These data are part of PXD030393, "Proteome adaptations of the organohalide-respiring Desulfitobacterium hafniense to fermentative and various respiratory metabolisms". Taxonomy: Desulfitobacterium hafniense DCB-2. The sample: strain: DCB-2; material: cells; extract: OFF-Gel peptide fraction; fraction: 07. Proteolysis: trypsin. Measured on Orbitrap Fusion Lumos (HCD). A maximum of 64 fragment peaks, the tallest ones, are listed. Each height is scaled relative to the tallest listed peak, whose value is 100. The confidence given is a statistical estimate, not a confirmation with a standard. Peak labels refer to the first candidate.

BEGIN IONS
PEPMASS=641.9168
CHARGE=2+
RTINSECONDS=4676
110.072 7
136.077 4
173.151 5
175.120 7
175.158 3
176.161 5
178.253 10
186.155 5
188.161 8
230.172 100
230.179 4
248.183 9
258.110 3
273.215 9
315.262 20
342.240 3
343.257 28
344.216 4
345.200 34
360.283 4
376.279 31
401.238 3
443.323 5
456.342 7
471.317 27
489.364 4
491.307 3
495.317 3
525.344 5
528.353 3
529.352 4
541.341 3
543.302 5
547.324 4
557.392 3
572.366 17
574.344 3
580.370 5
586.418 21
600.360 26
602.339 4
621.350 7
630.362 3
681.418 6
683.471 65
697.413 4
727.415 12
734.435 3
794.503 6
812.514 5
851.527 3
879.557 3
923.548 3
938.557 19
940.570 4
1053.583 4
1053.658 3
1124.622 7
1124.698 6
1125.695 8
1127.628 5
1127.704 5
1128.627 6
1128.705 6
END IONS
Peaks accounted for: 376.279 y1 +K(tmt), 489.364 y2 +L, 586.418 y3 +P, 683.471 y4 +P, 342.240 y4++, 812.514 y5 +E, 940.570 y6 +Q, 343.257 b1 +(tmt)-L, 471.317 b2 +Q, 600.360 b3 +E, 697.413 b4 +P, 794.503 y5-H2O, 923.548 y6-NH3, 315.262 a1, 443.323 a2, 572.366 a3, 258.110 int QE, 230.172 intact tag
Peptide: (tmt)-LQEPPLK(tmt) (confidence 99%)
Modifications: a TMT 6/10/11-plex tag on the N-terminus and a TMT 6/10/11-plex tag on K7
Cleavages seen: 6 of 6
Protein: Molybdopterin oxidoreductase (Dhaf_2348, B8FTE5)
Neutral mass: 1281.819 Da
Residues the ladder does not order: none